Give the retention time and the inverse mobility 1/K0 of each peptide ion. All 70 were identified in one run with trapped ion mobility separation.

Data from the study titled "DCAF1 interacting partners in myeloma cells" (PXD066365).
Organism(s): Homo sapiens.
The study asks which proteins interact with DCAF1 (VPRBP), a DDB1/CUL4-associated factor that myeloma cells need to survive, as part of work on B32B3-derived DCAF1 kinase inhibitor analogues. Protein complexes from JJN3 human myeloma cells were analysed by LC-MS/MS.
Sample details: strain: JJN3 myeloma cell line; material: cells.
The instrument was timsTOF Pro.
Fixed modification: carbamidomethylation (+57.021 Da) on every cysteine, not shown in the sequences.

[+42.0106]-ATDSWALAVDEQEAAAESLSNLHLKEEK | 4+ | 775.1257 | 105.7 min | 0.972
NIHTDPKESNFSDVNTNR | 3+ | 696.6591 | 41.4 min | 0.911
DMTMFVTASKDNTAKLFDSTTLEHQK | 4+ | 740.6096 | 91.9 min | 0.946
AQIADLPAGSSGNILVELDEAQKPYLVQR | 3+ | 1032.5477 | 100.8 min | 1.056
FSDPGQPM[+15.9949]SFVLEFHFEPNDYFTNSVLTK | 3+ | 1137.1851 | 108.9 min | 1.107
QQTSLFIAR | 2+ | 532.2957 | 56.1 min | 0.848
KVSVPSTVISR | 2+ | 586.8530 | 46.2 min | 0.876
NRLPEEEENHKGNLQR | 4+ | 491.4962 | 14.2 min | 0.773
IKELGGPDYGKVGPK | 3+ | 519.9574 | 43.5 min | 0.795
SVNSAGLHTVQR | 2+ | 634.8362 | 33.0 min | 0.951
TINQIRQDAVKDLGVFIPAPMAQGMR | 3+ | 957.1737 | 101.1 min | 1.031
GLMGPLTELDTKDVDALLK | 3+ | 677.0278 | 103.8 min | 0.858
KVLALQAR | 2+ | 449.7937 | 33.8 min | 0.807
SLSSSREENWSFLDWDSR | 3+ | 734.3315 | 93.7 min | 0.861
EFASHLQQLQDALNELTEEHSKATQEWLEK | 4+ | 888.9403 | 104.1 min | 0.997
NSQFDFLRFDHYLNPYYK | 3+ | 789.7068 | 99.6 min | 0.973
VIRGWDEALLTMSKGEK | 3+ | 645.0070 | 78.9 min | 0.909
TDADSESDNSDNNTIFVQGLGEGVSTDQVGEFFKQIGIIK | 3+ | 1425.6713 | 113.9 min | 1.209
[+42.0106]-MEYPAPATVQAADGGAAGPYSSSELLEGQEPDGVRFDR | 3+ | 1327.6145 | 100.3 min | 1.141
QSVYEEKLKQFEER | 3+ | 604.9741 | 60.9 min | 0.850
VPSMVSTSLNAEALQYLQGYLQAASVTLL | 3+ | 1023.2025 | 119.1 min | 1.094
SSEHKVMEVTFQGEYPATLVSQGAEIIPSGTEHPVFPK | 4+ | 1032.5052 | 97.1 min | 1.106
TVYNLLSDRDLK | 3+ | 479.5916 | 68.6 min | 0.757
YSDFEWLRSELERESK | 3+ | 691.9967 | 91.0 min | 0.877
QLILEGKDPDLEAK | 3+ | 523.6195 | 61.5 min | 0.825
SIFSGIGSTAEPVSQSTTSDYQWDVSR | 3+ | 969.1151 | 95.5 min | 0.996
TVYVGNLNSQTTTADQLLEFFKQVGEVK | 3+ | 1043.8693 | 111.3 min | 1.194
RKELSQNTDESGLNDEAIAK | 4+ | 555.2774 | 43.5 min | 0.843
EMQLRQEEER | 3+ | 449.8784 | 33.4 min | 0.726
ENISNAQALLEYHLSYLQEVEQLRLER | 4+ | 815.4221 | 104.0 min | 1.009
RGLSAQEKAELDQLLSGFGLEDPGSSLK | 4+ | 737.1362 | 105.7 min | 0.969
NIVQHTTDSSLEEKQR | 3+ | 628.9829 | 36.5 min | 0.881
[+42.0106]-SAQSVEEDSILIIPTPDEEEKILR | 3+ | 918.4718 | 107.1 min | 1.015
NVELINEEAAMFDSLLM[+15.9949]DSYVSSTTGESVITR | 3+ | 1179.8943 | 117.7 min | 1.269
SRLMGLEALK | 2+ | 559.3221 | 59.3 min | 0.902
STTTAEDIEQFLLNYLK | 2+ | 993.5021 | 117.0 min | 1.154
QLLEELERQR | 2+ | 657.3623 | 60.8 min | 0.955
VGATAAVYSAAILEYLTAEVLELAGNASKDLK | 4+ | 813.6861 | 119.1 min | 1.059
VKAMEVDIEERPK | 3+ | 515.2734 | 45.6 min | 0.784
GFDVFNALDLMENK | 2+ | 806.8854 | 109.5 min | 1.052
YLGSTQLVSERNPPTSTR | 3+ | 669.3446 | 54.0 min | 0.871
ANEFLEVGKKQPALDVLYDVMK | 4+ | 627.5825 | 99.4 min | 0.881
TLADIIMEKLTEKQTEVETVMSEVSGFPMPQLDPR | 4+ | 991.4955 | 118.2 min | 0.970
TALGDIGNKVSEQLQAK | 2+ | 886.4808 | 77.5 min | 1.154
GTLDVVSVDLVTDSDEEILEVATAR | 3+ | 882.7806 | 114.3 min | 1.068
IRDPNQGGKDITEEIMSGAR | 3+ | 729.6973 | 65.3 min | 0.884
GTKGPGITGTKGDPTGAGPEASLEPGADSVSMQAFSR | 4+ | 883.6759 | 78.0 min | 1.082
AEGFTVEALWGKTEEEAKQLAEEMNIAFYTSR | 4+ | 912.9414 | 117.4 min | 1.083
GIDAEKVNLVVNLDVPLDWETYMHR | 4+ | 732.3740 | 107.3 min | 0.979
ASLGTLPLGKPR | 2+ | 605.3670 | 55.0 min | 0.964
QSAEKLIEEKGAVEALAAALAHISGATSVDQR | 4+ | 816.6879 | 105.4 min | 1.039
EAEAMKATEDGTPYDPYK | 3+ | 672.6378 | 57.4 min | 0.857
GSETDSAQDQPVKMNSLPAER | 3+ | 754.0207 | 54.0 min | 0.872
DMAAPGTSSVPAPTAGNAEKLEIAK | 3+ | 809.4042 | 73.2 min | 0.945
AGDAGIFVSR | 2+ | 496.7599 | 50.9 min | 0.824
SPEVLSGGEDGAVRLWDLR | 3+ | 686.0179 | 92.0 min | 0.933
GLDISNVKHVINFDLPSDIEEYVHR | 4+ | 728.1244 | 102.1 min | 0.958
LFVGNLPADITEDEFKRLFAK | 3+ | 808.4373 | 106.7 min | 0.998
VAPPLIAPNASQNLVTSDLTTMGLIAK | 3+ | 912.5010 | 109.8 min | 1.104
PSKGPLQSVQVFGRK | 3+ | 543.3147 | 52.2 min | 0.820
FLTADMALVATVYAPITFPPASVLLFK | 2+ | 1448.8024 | 118.9 min | 1.464
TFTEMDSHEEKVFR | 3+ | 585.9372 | 53.3 min | 0.862
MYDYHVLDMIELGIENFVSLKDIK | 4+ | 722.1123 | 118.8 min | 0.944
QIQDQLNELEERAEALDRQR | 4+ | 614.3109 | 91.0 min | 0.841
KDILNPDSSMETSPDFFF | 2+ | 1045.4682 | 106.5 min | 1.161
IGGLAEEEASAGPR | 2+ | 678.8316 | 47.6 min | 0.935
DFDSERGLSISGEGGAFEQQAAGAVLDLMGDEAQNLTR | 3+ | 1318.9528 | 115.9 min | 1.165
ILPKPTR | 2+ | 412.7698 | 14.2 min | 0.841
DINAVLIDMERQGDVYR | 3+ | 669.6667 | 97.6 min | 0.836
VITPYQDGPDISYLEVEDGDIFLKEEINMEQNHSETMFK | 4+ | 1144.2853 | 109.4 min | 1.158